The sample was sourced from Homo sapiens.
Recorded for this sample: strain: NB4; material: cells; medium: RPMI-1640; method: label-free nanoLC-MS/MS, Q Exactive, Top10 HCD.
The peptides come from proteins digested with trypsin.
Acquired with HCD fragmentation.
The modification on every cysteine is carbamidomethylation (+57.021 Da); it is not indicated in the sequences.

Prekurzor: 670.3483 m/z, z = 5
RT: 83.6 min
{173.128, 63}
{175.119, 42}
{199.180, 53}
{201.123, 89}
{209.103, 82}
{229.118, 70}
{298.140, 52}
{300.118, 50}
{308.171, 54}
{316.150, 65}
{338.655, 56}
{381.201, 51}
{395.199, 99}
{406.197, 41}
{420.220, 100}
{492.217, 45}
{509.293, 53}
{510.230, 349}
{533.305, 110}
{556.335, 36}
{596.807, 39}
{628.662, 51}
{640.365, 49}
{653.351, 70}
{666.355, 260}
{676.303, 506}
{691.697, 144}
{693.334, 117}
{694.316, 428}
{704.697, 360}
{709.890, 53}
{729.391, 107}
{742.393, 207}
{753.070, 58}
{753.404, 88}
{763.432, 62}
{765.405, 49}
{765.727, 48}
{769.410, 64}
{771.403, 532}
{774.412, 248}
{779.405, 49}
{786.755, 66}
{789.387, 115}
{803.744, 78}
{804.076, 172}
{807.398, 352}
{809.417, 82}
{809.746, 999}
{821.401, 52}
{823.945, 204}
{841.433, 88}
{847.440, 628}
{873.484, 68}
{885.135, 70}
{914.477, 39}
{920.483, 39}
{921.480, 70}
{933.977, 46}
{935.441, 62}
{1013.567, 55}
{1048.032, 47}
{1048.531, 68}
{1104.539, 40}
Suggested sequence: HAVSDPSILDSLDLNEDEREVLINNINRR selected as M+1
Confidence in the match: 0.85
Mods: none | Calculated monoisotopic mass: 3345.6913 Da | From protein: Eukaryotic translation initiation factor 2 subunit 1 (EIF2S1, P05198) | Location: 155-183 | Protein's organism: Homo sapiens | Precursor neutral mass: 3346.705 Da (M+1 peak) | Stretches of unproven order: H1-A2, S4-D5, P6-S7, E16-D17, E18-E20, V21-R28
Fragment matches: {"173.128": "SI-CO internal", "175.119": "y1", "201.123": "SI internal", "209.103": "b2", "229.118": "LD internal", "298.140": "LDS-H2O internal", "300.118": "SDP internal", "308.171": "b3", "316.150": "LDS internal", "338.655": "b7-H2O++", "492.217": "b5-H2O", "509.293": "y12+++", "510.230": "b5", "556.335": "y9++", "628.662": "y15+++", "666.355": "y16+++", "676.303": "b7-H2O", "694.316": "b7", "704.697": "y17+++", "742.393": "y18+++", "763.432": "y12++", "769.410": "y6-NH3", "771.403": "y19+++", "779.405": "a8", "789.387": "b15++", "807.398": "b8", "809.746": "y20+++", "847.440": "y21+++", "885.135": "y22+++", "920.483": "b9", "921.480": "b9 13C", "933.977": "y15-NH3++", "1048.032": "y17-NH3++", "1048.531": "y17-NH3++ 13C", "1104.539": "b11-H2O"}